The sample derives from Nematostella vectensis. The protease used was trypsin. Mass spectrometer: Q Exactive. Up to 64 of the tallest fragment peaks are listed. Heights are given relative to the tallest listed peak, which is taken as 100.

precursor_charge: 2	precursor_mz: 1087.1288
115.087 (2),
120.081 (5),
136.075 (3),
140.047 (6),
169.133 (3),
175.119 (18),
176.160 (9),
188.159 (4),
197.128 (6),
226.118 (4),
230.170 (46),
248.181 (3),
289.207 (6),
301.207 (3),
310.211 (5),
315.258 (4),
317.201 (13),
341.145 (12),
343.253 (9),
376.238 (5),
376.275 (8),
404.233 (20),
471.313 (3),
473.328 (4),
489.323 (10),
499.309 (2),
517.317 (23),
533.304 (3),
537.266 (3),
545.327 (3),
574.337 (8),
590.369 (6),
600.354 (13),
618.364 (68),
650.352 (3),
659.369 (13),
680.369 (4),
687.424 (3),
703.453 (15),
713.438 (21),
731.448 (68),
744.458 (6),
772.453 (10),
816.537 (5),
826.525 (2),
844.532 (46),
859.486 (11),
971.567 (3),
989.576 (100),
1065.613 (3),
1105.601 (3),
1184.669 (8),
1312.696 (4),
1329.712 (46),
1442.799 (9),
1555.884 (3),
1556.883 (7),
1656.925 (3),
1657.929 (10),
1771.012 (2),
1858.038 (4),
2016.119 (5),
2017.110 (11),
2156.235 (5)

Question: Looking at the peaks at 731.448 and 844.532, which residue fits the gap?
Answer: Between the peaks lies a gap of 113.084, matching leucine or isoleucine (L/I), for which the residue mass is 113.084.

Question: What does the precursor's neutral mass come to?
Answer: Neutral mass: 2172.243 Da; formula: (m/z − 1.00728) × 2.

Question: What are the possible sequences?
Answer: [TMT6plex]-SSLTIIPQDPVLFSGTLR
P(correct): 0.99

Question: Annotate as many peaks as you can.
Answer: 120.081 -> imm. F, 169.133 -> internal-PV-CO, 175.119 -> y1, 197.128 -> internal-PV, 226.118 -> internal-PQ, 230.170 -> intact tag, 289.207 -> a1, 310.211 -> internal-PVL, 317.201 -> b1, 341.145 -> internal-PQD, 376.238 -> a2, 404.233 -> b2, 489.323 -> a3, 499.309 -> b3-H2O, 517.317 -> b3, 533.304 -> y5, 537.266 -> internal-PQDPV, 590.369 -> a4, 600.354 -> b4-H2O, 618.364 -> b4, 650.352 -> internal-PQDPVL, 680.369 -> y6, 703.453 -> a5, 713.438 -> b5-H2O, 731.448 -> b5, 816.537 -> a6, 826.525 -> b6-H2O, 844.532 -> b6, 971.567 -> y9-H2O, 989.576 -> y9, 1184.669 -> b9, 1312.696 -> y12-NH3, 1329.712 -> y12, 1442.799 -> y13, 1555.884 -> y14, 1656.925 -> y15